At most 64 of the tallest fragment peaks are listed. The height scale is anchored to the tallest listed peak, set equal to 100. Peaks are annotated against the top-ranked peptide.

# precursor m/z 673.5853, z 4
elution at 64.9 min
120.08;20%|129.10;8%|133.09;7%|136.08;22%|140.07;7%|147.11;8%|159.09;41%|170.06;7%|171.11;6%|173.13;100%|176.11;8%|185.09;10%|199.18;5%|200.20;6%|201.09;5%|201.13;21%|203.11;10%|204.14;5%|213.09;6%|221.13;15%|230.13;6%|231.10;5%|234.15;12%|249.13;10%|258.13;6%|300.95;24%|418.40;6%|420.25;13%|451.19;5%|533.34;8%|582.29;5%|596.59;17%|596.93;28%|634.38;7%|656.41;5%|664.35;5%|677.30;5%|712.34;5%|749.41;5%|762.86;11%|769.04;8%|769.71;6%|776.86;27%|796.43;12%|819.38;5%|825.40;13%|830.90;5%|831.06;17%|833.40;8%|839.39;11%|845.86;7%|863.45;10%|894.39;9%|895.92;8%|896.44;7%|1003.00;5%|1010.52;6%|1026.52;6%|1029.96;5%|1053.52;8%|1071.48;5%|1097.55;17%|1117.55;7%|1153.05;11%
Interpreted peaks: y1 +K at 147.11, y2 +S at 234.15, y4 +SV at 420.25, y5 +I at 533.34, y6 +T at 634.38, y7 +D at 749.41, y8 +N at 863.45, y9 +Y at 1026.52, y15^2 at 839.39, y16^2 +I at 895.92, y20^2 at 1117.55, y21^2 +A at 1153.05, b2 +SI at 201.13, y1-H2O at 129.10, a2 at 173.13, int IG at 171.11, int AE at 201.09, int ET-CO at 203.11, int ET-H2O at 213.09, int WA-CO at 230.13, int ET at 231.10, int WA at 258.13, imm Y at 136.08, imm W at 159.09
Candidate: SIWAETNVIGVSQEIYNDTISVSK with a calcium ion in place of two protons (+37.947 Da) (unlocalised) - 0.90
Neutral mass: 2690.312 Da

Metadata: Experimental condition: material: bacterial cells; medium: meat simulation medium; time: exponential growth phase. The peptides result from digestion with trypsin. Instrument used: Q Exactive HF-X. Fragmentation used: HCD.